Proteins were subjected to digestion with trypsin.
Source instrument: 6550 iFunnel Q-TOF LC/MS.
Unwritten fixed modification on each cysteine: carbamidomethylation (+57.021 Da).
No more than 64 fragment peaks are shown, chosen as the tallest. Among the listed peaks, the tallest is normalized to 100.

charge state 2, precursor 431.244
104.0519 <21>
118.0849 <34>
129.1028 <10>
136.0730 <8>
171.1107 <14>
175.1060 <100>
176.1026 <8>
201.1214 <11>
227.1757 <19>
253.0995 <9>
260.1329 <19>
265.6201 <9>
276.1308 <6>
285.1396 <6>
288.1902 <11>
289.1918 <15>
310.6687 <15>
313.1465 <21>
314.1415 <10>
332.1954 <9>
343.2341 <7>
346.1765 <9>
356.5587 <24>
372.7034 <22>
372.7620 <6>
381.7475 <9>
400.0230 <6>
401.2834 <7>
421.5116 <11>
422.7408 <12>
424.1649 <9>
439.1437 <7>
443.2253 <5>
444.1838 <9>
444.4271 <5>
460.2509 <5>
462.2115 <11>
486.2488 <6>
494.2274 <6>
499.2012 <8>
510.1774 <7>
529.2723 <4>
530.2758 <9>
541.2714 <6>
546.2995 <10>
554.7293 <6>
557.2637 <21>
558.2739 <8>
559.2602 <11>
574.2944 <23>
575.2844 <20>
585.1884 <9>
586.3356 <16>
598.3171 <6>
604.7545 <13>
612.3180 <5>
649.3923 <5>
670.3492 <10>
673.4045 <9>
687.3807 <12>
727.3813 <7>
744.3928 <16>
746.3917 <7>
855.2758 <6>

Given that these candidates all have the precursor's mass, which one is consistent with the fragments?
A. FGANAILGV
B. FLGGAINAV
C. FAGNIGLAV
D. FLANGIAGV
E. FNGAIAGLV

Final answer: A, FGANAILGV. The number of matched b and y ions is 7 for A, 2 for B, 3 for C, 5 for D and 4 for E.

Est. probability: 98%
Annotated peaks: 118.08 y1; 175.11 y2; 276.13 b3; 288.19 y3; 314.14 internal-GANA; 444.18 b5-17; 546.30 a6; 557.26 b6-17; 574.29 b6; 670.35 b7-17; 687.38 b7; 727.38 b8-17; 744.39 b8